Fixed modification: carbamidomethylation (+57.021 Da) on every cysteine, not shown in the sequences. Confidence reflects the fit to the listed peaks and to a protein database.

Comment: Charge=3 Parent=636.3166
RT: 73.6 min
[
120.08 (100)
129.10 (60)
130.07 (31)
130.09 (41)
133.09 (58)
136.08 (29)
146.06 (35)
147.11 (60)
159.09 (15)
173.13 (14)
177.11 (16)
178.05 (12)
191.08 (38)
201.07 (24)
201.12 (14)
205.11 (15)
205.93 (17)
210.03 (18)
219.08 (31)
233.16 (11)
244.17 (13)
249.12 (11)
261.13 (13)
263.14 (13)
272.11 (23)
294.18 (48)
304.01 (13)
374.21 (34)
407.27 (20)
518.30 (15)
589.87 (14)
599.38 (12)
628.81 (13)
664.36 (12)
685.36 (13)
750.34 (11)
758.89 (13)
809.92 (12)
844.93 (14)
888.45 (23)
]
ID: MSATFIGNNTAIQELFK and a sodium ion in place of a proton (+21.982 Da), position not fixed by the fragments
Probability: 90%
Organism: Homo sapiens
Precursor neutral mass: 1905.928 Da
Interpreted peaks:
- immonium F, 120.08
- y1-H2O, 129.10
- y1-NH3, 130.09
- y1, 147.11
- a2, 191.08
- b2-H2O, 201.07
- b2, 219.08
- internal TF, 249.12
- b3-H2O, 272.11
- y2, 294.18
- y3, 407.27
- y11++, 628.81
- y12++, 685.36
- y13++, 758.89
- y15++, 844.93
- y16++, 888.45

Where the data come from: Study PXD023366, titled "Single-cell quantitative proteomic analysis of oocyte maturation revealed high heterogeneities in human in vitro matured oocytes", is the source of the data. Sample species: Homo sapiens. Experimental condition: material: oocyte (single cell); time: metaphase II; treatment: in vivo maturation. Proteins were subjected to digestion with trypsin. Which instrument and fragmentation? Q Exactive HF and HCD.